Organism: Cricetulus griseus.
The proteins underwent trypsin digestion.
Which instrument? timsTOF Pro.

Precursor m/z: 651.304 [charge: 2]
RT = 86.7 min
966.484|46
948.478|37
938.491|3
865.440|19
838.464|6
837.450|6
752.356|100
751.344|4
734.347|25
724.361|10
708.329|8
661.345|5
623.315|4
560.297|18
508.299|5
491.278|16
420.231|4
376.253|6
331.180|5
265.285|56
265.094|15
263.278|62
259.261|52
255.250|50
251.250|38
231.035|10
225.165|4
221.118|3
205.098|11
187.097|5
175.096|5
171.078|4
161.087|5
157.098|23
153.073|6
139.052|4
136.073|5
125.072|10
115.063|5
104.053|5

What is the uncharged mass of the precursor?
Neutral mass = 2 × (m/z − 1.00728) = 1300.593 Da.

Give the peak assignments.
{"b4": 752.36, "b6": 966.48, "b6-H2O": 948.48, "b4-H2O": 734.35, "b5": 865.44, "b2": 491.28, "a4": 724.36, "b1": 376.25, "a5": 837.45, "immonium M": 104.05, "a3": 623.32, "a6": 938.49}

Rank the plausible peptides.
{"[+304.2071]-ADC[+57.0215]TITMAD": "very likely"}